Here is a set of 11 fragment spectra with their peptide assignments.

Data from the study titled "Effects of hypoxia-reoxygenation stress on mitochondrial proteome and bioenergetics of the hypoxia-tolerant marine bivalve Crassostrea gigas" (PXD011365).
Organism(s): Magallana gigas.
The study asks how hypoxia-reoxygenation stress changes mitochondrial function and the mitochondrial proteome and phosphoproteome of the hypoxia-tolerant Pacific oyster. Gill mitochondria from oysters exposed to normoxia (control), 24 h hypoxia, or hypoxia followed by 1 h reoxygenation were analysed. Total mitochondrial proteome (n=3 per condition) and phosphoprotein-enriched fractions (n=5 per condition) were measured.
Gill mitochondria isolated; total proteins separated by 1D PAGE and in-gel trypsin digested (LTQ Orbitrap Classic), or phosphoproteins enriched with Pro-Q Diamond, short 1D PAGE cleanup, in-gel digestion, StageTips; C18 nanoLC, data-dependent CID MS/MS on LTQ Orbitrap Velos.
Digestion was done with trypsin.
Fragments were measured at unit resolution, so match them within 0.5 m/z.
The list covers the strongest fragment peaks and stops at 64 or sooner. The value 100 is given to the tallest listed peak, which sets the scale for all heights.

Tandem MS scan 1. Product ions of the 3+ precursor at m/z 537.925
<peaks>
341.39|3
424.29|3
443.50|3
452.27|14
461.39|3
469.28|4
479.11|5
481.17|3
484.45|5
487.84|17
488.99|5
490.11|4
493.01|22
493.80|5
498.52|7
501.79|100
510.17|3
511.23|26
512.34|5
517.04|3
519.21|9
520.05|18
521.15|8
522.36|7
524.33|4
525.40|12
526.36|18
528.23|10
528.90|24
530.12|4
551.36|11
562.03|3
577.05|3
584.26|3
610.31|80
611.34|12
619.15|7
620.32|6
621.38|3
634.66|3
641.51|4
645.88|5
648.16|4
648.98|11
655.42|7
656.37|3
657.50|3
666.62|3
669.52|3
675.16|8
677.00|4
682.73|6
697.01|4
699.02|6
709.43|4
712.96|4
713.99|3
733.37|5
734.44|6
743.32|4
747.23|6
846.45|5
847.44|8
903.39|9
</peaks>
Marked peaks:
* 511.23 = y4
* 610.31 = y5 +V
* 709.43 = y6 +V
* 675.16 = b6
* 903.39 = b8 +NN
* 452.27 = b8^2
* 501.79 = b9^2 +V
* 551.36 = b10^2 +V
* 512.34 = y4 isotope
* 611.34 = y5 isotope
ID: QC[Carbamidomethyl]ATTLNNVVGC[Carbamidomethyl]FK (0.90)

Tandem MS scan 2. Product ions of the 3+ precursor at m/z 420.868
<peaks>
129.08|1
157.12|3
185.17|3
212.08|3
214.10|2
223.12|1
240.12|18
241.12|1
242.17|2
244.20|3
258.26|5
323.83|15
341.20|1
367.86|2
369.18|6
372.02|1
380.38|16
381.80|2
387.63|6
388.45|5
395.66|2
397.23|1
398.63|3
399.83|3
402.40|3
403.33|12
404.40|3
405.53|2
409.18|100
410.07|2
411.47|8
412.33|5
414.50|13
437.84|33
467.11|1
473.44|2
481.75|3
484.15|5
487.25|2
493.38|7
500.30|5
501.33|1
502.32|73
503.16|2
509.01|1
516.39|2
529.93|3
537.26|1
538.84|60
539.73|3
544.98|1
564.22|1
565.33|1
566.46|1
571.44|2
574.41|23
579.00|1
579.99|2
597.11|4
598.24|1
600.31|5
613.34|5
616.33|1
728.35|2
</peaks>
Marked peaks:
* 244.20 = y2 +PK
* 323.83 = y5^2 +MDR
* 380.38 = y6^2 +L
* 437.84 = y7^2 +D
* 258.26 = b2 +EQ
* 240.12 = b2-H2O
* 369.18 = b3-H2O
* 502.32 = b4 or y8^2
ID: EQEDLMDRPK (0.99)

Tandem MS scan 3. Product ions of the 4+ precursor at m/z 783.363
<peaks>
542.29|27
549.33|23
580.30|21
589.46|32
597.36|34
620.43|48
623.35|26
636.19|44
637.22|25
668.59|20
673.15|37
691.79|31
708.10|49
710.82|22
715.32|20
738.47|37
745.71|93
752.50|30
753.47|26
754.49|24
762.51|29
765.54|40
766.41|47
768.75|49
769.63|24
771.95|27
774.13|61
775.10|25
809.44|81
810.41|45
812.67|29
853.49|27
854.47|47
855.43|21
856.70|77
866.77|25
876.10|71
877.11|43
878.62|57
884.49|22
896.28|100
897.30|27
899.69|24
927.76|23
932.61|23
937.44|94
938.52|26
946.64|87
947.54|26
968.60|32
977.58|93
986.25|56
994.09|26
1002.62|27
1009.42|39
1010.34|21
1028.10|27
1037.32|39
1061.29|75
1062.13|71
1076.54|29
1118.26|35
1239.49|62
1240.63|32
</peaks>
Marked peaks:
* 623.35 = y4
* 752.50 = y5 +E
* 809.44 = y6 +G
* 896.28 = y7 +S
* 1009.42 = y8 +I
* 710.82 = y12^2
* 946.64 = y17^2
* 1028.10 = y18^2 +Y
* 1076.54 = b9
* 1239.49 = b10 +Y
* 620.43 = b10^2
* 812.67 = b14^2
* 977.58 = b17^2 +SDQ
* 1061.29 = b19^2 +PA
* 1118.26 = b20^2 +I
* 715.32 = b6-H2O
* 810.41 = y6 isotope
* 897.30 = y7 isotope
* 1010.34 = y8 isotope
* 1240.63 = b10 isotope
ID: KSELFQDDIYPDTASDQPAISGEDWFR (0.90)

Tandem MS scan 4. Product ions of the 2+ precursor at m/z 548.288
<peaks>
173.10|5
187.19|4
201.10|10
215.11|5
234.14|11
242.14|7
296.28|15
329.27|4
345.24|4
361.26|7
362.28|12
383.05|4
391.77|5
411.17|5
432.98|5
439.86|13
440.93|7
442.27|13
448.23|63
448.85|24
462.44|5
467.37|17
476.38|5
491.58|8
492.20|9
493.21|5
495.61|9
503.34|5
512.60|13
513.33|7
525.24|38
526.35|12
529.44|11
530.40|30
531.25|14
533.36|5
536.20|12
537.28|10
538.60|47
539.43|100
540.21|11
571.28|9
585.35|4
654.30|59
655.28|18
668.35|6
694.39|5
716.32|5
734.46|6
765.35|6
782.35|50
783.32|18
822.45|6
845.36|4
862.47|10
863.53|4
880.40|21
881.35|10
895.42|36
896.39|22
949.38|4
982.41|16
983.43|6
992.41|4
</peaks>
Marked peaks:
* 234.14 = y2 +SK
* 525.24 = y4 +QY
* 654.30 = y5 +E
* 782.35 = y6 +Q
* 391.77 = y6^2
* 215.11 = b2 +TI
* 442.27 = b4 +VQ
* 571.28 = b5 +E
* 862.47 = b7 +QY
* 949.38 = b8 +S
* 765.35 = y6-NH3
* 296.28 = b3-H2O
* 845.36 = b7-NH3
* 187.19 = a2
* 539.43 = precursor-H2O^2
* 526.35 = y4 isotope
* 655.28 = y5 isotope
* 783.32 = y6 isotope
ID: TIVQEQYSK (0.95)

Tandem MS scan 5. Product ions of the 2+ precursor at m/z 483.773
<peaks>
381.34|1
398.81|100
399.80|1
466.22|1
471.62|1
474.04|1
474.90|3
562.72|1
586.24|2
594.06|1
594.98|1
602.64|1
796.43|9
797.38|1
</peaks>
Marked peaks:
* 586.24 = y4
* 796.43 = y6 +PL
* 398.81 = y6^2
* 474.90 = precursor-H2O^2
* 797.38 = y6 isotope
ID: GIPLFTYR (0.90)

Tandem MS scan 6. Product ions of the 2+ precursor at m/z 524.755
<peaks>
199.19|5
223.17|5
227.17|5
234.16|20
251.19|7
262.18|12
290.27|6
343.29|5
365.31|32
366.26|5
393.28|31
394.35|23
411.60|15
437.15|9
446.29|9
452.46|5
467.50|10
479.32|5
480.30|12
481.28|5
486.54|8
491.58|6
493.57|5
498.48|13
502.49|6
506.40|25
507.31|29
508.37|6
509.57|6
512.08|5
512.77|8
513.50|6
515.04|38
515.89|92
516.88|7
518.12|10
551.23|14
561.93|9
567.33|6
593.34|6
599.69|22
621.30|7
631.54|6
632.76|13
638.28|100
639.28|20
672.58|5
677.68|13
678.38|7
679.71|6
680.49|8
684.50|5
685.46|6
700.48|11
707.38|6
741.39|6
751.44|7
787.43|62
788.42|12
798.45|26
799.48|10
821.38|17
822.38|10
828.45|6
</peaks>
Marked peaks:
* 290.27 = y2 +DR
* 437.15 = y3 +F
* 551.23 = y4 +N
* 638.28 = y5 +S
* 751.44 = y6 +I
* 227.17 = b2 +EP
* 498.48 = b5 +AIS
* 621.30 = y5-NH3
* 393.28 = b4-H2O
* 480.30 = b5-H2O
* 741.39 = b7-H2O
* 199.19 = a2
* 515.89 = precursor-H2O^2
* 481.28 = b5-H2O isotope
* 639.28 = y5 isotope
ID: EPAISNFDR (0.99)

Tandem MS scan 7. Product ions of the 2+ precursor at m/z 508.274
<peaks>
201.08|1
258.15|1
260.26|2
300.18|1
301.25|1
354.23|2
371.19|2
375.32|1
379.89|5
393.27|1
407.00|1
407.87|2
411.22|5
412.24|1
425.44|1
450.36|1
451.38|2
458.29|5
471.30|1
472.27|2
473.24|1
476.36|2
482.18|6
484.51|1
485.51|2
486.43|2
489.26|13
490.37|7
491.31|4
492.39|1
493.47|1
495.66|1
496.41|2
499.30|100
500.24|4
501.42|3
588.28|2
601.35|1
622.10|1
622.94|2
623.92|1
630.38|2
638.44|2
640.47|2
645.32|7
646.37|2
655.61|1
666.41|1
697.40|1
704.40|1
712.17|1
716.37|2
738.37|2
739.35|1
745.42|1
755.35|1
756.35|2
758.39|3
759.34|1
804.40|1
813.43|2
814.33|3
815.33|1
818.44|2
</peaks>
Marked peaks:
* 260.26 = y2 +LK
* 489.26 = y4 +ND
* 645.32 = y6 +GV
* 758.39 = y7 +L
* 379.89 = y7^2
* 411.22 = b4-NH3
* 499.30 = precursor-H2O^2
* 412.24 = b4-NH3 isotope
* 646.37 = y6 isotope
* 759.34 = y7 isotope
ID: QELGVNDLK (0.99)

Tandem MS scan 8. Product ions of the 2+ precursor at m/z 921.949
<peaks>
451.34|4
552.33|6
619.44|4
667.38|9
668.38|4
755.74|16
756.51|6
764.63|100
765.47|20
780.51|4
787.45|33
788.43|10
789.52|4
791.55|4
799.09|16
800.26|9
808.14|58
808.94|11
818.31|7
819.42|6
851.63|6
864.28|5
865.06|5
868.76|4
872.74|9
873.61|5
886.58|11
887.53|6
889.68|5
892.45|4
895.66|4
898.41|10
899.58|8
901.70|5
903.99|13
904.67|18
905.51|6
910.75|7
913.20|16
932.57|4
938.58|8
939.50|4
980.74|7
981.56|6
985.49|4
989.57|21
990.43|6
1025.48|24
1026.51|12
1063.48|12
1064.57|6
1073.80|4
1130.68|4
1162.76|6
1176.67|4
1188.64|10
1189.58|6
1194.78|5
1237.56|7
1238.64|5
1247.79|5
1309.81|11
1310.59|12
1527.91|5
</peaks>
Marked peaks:
* 451.34 = y3 +YIR
* 552.33 = y4 +T
* 667.38 = y5 +D
* 780.51 = y6 +L
* 938.58 = y8 +GT
* 1025.48 = y9 +S
* 1188.64 = y10 +Y
* 764.63 = y13^2 +PNQ
* 808.14 = y14^2 +S
* 818.31 = b7
* 1063.48 = b10 +SGT
* 1176.67 = b11 +L
* 799.09 = y14-H2O^2
* 913.20 = precursor-H2O^2
* 668.38 = y5 isotope
* 939.50 = y8 isotope
* 1026.51 = y9 isotope
* 1064.57 = b10 isotope
* 1189.58 = y10 isotope
ID: DLSPNQYSGTLDTYIR (0.99)

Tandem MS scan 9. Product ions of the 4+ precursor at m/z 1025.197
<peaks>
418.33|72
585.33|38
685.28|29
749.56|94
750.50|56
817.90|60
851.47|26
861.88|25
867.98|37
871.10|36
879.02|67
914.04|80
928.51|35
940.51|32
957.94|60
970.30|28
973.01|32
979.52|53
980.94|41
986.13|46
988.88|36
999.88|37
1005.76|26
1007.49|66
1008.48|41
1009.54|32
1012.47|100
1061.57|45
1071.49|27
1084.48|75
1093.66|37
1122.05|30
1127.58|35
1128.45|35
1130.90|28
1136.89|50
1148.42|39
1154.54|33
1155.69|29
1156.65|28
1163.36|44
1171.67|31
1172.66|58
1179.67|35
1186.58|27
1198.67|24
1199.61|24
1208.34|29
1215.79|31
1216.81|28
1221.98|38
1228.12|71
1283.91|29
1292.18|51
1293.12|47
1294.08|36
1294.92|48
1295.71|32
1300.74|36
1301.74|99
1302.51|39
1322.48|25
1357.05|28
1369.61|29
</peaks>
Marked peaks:
* 418.33 = y4
* 749.56 = y7 +DSE
* 1084.48 = y10 +SM[Oxidation]T
* 1136.89 = y21^2
* 585.33 = b5
* 940.51 = b8 +PEE
* 1154.54 = b10 +VD
* 685.28 = b12^2 +DV
* 914.04 = b17^2
* 1071.49 = b20^2 +SDL
* 1122.05 = b21^2 +T
* 1179.67 = b22^2 +D
* 1198.67 = y23-H2O^2
* 1357.05 = y26-H2O^2 or y26-NH3^2
* 750.50 = y7 isotope
* 1155.69 = b10 isotope
ID: KVEVEPEEVDDVDNSAASDLTDNEPSQTSM[Oxidation]TDSEPSSK (0.90)

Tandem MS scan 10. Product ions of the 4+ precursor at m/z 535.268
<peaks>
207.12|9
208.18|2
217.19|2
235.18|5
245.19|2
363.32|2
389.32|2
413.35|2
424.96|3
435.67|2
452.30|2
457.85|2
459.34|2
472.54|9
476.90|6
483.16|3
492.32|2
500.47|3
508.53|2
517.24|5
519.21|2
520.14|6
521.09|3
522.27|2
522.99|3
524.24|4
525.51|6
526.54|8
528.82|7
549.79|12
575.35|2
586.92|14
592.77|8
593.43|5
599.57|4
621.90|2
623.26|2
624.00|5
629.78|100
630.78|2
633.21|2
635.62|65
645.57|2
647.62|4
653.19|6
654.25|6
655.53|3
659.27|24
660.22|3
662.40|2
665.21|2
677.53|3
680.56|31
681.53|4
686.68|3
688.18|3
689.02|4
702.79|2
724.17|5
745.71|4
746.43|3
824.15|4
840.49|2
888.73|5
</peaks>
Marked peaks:
* 525.51 = y4
* 724.17 = y13^2
* 824.15 = y15^2 +SL
* 549.79 = y15^3
* 888.73 = y16^2 +E
* 592.77 = y16^3
* 635.62 = y17^3 +Q
* 659.27 = y18^3 +A
* 235.18 = b2 +YA
* 363.32 = b3 +Q
* 599.57 = b11^2
* 586.92 = y16-H2O^3
* 217.19 = b2-H2O
* 746.43 = b7-NH3
* 207.12 = a2
ID: YAQESLAAHEPSSIEQHLK (0.99)

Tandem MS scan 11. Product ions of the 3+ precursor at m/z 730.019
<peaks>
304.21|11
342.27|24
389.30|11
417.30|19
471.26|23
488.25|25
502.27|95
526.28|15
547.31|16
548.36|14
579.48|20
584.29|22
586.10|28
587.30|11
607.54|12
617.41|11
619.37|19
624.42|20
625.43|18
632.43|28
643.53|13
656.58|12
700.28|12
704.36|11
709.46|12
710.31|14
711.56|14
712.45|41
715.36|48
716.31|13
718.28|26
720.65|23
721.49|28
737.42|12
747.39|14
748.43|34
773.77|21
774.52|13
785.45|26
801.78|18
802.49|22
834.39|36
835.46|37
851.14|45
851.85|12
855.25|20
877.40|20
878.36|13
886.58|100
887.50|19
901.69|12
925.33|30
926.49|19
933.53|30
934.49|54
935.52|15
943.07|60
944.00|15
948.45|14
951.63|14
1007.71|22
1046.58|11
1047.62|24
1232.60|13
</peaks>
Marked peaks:
* 304.21 = y2 +ER
* 417.30 = y3 +L
* 488.25 = y4 +A
* 619.37 = y5 +M
* 748.43 = y6 +E
* 877.40 = y7 +E
* 948.45 = y8 +A
* 632.43 = y10^2 +WE
* 737.42 = y12^2 +PI
* 801.78 = y13^2 +E
* 851.85 = y14^2 +V
* 586.10 = b5
* 715.36 = b6 +E
* 925.33 = b8 +PI
* 656.58 = b11^2 +WEA
* 785.45 = b13^2 +EE
* 851.14 = b14^2 +M
* 886.58 = b15^2 +A
* 943.07 = b16^2 +L
* 1007.71 = b17^2 +E
* 471.26 = y4-NH3
* 587.30 = b5 isotope
* 716.31 = b6 isotope
* 878.36 = y7 isotope
* 926.49 = b8 isotope
ID: LNC[Carbamidomethyl]VVEPIWEAEEMALER (0.99)